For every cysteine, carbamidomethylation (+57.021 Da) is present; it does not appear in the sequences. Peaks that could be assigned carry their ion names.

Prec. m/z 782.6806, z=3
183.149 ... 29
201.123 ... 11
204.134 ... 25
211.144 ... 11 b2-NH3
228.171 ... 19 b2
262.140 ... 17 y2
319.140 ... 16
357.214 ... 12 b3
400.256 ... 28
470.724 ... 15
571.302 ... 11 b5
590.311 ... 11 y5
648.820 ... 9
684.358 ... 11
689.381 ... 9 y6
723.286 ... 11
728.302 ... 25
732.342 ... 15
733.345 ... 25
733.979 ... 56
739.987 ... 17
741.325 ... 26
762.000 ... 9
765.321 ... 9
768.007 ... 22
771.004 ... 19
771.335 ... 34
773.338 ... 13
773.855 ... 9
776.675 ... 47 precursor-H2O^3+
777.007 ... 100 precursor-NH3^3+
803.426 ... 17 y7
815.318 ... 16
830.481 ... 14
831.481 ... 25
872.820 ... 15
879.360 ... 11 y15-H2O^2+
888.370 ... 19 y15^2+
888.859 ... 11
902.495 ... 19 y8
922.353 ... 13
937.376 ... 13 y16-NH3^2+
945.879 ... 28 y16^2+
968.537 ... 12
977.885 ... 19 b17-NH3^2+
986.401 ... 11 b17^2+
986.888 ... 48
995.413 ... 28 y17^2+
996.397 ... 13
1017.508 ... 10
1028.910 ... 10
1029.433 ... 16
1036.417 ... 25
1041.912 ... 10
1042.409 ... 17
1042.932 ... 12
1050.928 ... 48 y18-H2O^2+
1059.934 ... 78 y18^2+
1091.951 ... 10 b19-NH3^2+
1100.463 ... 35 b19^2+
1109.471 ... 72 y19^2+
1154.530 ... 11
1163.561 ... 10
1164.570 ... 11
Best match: KVEVDETNNMMDVNVNTLDK, carrying a calcium ion in place of two protons (+37.947 Da) at an undetermined site [0.90]
From protein: Uncharacterized protein (PSYICH_LOCUS1754, A0A9P0CJC7)
Residues: 67-86
Neutral mass: 2345.020 Da

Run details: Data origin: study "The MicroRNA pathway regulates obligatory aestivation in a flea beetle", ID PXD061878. Sample species: Psylliodes chrysocephalus. Sample details: material: whole body, adult females (pool of 4). For digestion, trypsin was used. Run on Q Exactive, fragmented with HCD.